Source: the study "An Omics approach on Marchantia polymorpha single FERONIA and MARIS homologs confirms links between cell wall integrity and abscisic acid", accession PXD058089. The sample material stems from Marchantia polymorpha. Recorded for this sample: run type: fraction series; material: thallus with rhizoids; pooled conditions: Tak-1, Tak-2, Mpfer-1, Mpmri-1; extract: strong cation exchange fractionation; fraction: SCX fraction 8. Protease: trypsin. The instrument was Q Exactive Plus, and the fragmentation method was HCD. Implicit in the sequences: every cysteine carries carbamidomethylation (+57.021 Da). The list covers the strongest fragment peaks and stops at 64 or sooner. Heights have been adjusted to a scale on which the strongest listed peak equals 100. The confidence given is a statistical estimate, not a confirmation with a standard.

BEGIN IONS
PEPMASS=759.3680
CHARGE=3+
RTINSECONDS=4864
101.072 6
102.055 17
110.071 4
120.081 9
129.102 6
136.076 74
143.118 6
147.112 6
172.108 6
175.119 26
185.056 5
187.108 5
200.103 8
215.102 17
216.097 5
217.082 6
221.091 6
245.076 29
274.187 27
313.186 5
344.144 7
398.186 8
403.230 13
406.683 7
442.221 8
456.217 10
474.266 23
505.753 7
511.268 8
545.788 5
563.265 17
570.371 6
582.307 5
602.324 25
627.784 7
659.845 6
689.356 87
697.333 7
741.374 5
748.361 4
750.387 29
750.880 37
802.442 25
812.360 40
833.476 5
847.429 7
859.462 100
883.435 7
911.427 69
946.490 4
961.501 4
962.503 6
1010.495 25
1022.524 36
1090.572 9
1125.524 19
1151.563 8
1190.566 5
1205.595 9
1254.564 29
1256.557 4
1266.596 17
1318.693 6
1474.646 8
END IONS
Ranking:
1) M(+15.99)LHLADDVVDEYGLSQAEVR	almost certain
PTMs: oxidation on M1; Molecular formula: C97H154N26O35S; Calculated mass: 2275.0791 Da; Error: +1.4 ppm; Explained intensity: 83%; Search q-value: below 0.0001; Protein: CG-1 domain-containing protein (AXG93_3016s1380, A0A176WCI9); Protein positions: 1059-1078; Taxon: Marchantia polymorpha; Order taken from the database: M1-H3
Assignments:
| m/z | ion |
|---|---|
| 175.119 | y1 +R |
| 274.187 | y2 +V |
| 403.230 | y3 +E |
| 474.266 | y4 +A |
| 602.324 | y5 +Q |
| 689.356 | y6 +S |
| 802.442 | y7 +L |
| 859.462 | y8 +G |
| 1022.524 | y9 +Y |
| 1151.563 | y10 +E |
| 1266.596 | y11 +D |
| 398.186 | b3 +M(+15.99)LH |
| 511.268 | b4 +L |
| 582.307 | b5 +A |
| 697.333 | b6 +D |
| 812.360 | b7 +D |
| 406.683 | b7++ |
| 911.427 | b8 +V |
| 456.217 | b8++ |
| 1010.495 | b9 +V |
| 505.753 | b9++ |
| 1125.524 | b10 +D |
| 563.265 | b10++ |
| 1254.564 | b11 +E |
| 627.784 | b11++ |
| 1474.646 | b13 +YG |
| 748.361 | b7-CH4SO |
| 847.429 | b8-CH4SO |
| 1190.566 | b11-CH4SO |
| 883.435 | a8 |
| 172.108 | int. QA-CO |
| 187.108 | int. DV-CO |
| 200.103 | int. QA |
| 215.102 | int. DV |
| 216.097 | int. SQ |
| 217.082 | int. DE-CO |
| 221.091 | int. YG |
| 245.076 | int. DE |
| 344.144 | int. VDE |
| 101.072 | immonium Q |
| 102.055 | immonium E |
| 110.071 | immonium H |
| 136.076 | immonium Y |